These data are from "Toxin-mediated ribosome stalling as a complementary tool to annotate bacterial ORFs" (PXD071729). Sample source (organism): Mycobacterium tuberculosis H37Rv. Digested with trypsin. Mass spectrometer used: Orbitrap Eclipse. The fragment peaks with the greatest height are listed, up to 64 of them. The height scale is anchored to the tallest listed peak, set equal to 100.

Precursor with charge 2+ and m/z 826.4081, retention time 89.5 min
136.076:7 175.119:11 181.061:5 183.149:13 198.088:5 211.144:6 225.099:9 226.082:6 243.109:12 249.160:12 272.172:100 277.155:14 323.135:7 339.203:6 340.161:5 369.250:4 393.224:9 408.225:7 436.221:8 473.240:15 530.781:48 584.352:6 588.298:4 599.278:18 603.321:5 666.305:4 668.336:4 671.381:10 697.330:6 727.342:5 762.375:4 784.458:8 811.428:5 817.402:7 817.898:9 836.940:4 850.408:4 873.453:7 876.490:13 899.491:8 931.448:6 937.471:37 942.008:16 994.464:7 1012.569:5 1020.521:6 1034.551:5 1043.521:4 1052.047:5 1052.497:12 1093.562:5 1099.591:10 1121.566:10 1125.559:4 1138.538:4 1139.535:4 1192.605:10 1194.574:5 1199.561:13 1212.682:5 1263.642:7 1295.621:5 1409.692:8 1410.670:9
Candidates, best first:
1. QNPIFDPLQPDDPR (0.99)
Modifications: none
Molecular formula: C73H110N20O24
Error: +0.9 ppm
Source protein: Mycosin-5 (mycP5, O53945)
Protein positions: 375-388
Neutral mass: 1650.802 Da
Explained peaks:
136.076 7 ?
175.119 11 y1
181.061 5 ?
183.149 13 int. PI-CO
198.088 5 ?
211.144 6 int. PI
225.099 9 b2-H2O
226.082 6 b2-NH3
243.109 12 b2
249.160 12 ?
272.172 100 y2
277.155 14 ?
323.135 7 b3-NH3
339.203 6 int. PLQ
340.161 5 b3
369.250 4 ?
393.224 9 ?
408.225 7 ?
436.221 8 b4-NH3
473.240 15 int. PIFD
530.781 48 ?
584.352 6 ?
588.298 4 ?
599.278 18 y5
603.321 5 ?
666.305 4 int. PLQPDD
668.336 4 ?
671.381 10 ?
697.330 6 b6-H2O
727.342 5 y6
762.375 4 y13^2+
784.458 8 ?
811.428 5 ?
817.402 7 precursor-H2O^2+
817.898 9 precursor-NH3^2+
836.940 4 ?
850.408 4 ?
873.453 7 ?
876.490 13 ?
899.491 8 ?
931.448 6 ?
937.471 37 y8
942.008 16 ?
994.464 7 ?
1012.569 5 ?
1020.521 6 ?
1034.551 5 ?
1043.521 4 ?
1052.047 5 ?
1052.497 12 y9
1093.562 5 ?
1099.591 10 ?
1121.566 10 ?
1125.559 4 ?
1138.538 4 ?
1139.535 4 ?
1192.605 10 ?
1194.574 5 ?
1199.561 13 y10
1212.682 5 ?
1263.642 7 ?
1295.621 5 y11-NH3
1409.692 8 y12
1410.670 9 ?